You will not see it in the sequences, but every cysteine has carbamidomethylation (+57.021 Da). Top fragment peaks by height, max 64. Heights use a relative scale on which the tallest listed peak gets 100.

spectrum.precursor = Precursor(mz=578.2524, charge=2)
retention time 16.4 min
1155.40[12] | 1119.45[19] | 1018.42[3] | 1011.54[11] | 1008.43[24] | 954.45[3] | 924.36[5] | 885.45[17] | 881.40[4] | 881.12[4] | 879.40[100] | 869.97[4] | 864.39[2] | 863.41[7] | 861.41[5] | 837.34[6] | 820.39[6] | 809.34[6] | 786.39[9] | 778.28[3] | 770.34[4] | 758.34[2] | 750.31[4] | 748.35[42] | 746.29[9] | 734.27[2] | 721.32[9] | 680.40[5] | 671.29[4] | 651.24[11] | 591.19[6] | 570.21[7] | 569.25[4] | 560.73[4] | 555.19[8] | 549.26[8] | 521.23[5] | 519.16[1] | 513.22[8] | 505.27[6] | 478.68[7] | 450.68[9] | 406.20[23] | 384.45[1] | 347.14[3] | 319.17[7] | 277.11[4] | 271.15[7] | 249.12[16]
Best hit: FEMNEVSGSR [99%]
Formula: C47H74N14O18S | Theoretical neutral mass: 1154.5026 Da | Precursor mass error: -10.7 ppm | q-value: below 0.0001 | Taxon: Periconia digitata | Neutral mass: 1154.490 Da | Order taken from the database: N4-E5, G8-R10
Fragment ions:
1155.40[12] unassigned | 1119.45[19] unassigned | 1018.42[3] unassigned | 1011.54[11] unassigned | 1008.43[24] y9 | 954.45[3] unassigned | 924.36[5] unassigned | 885.45[17] unassigned | 881.40[4] unassigned | 881.12[4] unassigned | 879.40[100] y8 | 869.97[4] unassigned | 864.39[2] unassigned | 863.41[7] unassigned | 861.41[5] unassigned | 837.34[6] b7 | 820.39[6] unassigned | 809.34[6] a7 | 786.39[9] unassigned | 778.28[3] unassigned | 770.34[4] unassigned | 758.34[2] unassigned | 750.31[4] b6 | 748.35[42] y7 | 746.29[9] unassigned | 734.27[2] unassigned | 721.32[9] unassigned | 680.40[5] unassigned | 671.29[4] unassigned | 651.24[11] b5 | 591.19[6] unassigned | 570.21[7] unassigned | 569.25[4] prec-H2O(2+) | 560.73[4] unassigned | 555.19[8] unassigned | 549.26[8] unassigned | 521.23[5] unassigned | 519.16[1] unassigned | 513.22[8] unassigned | 505.27[6] y5 | 478.68[7] unassigned | 450.68[9] unassigned | 406.20[23] y4 | 384.45[1] unassigned | 347.14[3] unassigned | 319.17[7] y3 | 277.11[4] b2 | 271.15[7] unassigned | 249.12[16] a2

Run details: This sample is of Periconia digitata origin. The sample: strain: Y3 (CNCM I-4278); material: mycelium. The proteins were cleaved with trypsin. Mass spectrometer: timsTOF Pro.